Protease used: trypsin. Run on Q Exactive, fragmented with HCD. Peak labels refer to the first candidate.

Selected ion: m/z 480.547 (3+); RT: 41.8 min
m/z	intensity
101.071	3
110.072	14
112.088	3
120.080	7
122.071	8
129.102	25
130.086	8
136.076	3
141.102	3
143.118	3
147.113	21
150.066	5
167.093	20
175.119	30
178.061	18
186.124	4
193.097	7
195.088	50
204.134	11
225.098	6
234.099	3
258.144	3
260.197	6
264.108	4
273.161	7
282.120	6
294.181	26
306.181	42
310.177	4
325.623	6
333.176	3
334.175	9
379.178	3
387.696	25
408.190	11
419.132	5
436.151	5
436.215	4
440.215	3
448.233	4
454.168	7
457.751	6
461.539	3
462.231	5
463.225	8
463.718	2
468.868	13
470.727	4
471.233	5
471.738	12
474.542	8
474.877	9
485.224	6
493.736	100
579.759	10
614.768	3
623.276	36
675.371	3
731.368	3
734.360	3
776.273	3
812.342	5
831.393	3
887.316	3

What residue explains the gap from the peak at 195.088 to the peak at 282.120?
Here the gap is 87.032, a match for serine (S) with its residue mass of 87.032.

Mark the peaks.
175.12 -> y1 +R; 273.16 -> y4^2+ +RVD; 387.70 -> y6^2+ +ND; 493.74 -> y8^2+ +PD; 579.76 -> y10^2+ +GD; 623.28 -> y11^2+ +S; 461.54 -> y12^3+ +H; 195.09 -> b2 +GH; 282.12 -> b3 +S; 454.17 -> b5 +GD; 485.22 -> y8-17^2+; 614.77 -> y11-17^2+; 264.11 -> b3-18; 167.09 -> a2; 474.54 -> p-18^3+; 225.10 -> HS internal; 110.07 -> imm(H); 112.09 -> imm(R-17); 474.88 -> p-18^3+ 13C

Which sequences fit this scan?
GHSGDPDNDRVDR, almost certain